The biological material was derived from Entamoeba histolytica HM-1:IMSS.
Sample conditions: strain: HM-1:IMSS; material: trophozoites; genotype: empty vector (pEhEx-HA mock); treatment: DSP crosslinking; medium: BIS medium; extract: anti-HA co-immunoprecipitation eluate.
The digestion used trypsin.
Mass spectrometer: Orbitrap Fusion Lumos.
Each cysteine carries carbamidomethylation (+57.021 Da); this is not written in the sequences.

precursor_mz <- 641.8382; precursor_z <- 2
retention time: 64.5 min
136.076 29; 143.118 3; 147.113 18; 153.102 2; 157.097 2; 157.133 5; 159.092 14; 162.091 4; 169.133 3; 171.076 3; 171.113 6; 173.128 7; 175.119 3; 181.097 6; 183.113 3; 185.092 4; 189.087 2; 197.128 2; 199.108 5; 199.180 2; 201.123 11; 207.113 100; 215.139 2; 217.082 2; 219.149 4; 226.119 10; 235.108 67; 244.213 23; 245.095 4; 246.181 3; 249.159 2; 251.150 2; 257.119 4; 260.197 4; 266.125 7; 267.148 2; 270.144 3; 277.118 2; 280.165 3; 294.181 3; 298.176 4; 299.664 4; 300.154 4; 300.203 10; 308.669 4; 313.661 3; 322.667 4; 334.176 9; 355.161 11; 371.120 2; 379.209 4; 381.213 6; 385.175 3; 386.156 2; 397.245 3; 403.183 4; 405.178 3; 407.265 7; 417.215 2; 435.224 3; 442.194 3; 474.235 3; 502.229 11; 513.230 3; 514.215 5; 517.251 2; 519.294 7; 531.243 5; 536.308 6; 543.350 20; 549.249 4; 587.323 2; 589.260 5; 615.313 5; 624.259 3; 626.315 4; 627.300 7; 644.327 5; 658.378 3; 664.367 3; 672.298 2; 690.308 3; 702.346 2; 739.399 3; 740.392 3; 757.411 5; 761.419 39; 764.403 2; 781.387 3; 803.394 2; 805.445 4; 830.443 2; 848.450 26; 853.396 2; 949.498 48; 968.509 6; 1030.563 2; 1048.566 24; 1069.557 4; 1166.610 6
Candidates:
1. SFVTSPQEFIK, probability 99%
Mods: none
Error: +1.0 ppm
Matched intensity: 58%
Backbone bonds with an ion: 9 of 10
Species: Entamoeba histolytica
Precursor neutral mass: 1281.662 Da
Fragment annotation:
147.113 y1
260.197 y2
407.265 y3
536.308 y4
664.367 y5
761.419 y6
381.213 y6^2
848.450 y7
949.498 y8
1048.566 y9
235.108 b2
334.176 b3
435.224 b4
830.443 y7-H2O
1030.563 y9-H2O
417.215 b4-H2O
207.113 a2
157.097 SP-CO internal
171.076 TS-H2O internal
173.128 VT-CO internal
183.113 VT-H2O internal
185.092 SP internal
189.087 TS internal
201.123 VT internal
226.119 PQ internal
277.118 EF internal
355.161 PQE internal
405.178 QEF internal
442.194 SPQE internal
502.229 PQEF internal
615.313 PQEFI internal
Probably mixed in: QHHQLLPTYFDPSIVK, charge 3, m/z 641.68; its peaks: y2 246.181, b2 266.125, b3 403.183, b4 531.243, y5 543.350, b5 644.327, y6 658.378, b6 757.411, y7 805.445, y8 968.509, y9 1069.557, y10 1166.610